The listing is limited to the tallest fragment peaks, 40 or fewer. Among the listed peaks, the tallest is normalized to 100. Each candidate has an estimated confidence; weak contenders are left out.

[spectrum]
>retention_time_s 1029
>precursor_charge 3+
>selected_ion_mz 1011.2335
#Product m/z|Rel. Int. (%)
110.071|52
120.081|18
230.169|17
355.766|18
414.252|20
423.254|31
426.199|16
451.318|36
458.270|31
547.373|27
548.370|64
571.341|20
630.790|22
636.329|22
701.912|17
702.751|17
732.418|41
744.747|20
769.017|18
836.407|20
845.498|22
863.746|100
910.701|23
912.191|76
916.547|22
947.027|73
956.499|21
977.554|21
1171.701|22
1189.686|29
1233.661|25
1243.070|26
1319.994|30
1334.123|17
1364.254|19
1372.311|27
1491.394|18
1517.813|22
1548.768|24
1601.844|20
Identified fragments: 451.318 -> y1; 548.370 -> y2; 732.418 -> b4; 845.498 -> b5; 1517.813 -> b11
What it could be:
  [+304.2071]-NLEALALDLMEPEQAVDLTLPK[+304.2071] (90%)
Mods: a TMTpro tag on the N-terminus and a TMTpro tag on K22; Formula: C123[13C]14H229N27[15N]4O42S; Theoretical neutral mass: 3030.6808 Da; Precursor mass error: -0.7 ppm; Precursor neutral mass: 3030.679 Da; Order not shown by the fragments: N1-A4, A6-E11, P12-L20

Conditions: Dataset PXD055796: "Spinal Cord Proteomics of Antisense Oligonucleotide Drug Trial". The biological source of the sample is Homo sapiens. Conditions of this sample: run type: fraction series; material: spinal cord tissue; extract: high-pH reversed-phase peptide fraction; fraction: 87. The digesting enzyme was trypsin. The fragmentation method was HCD, and the measurements were made on Orbitrap Astral.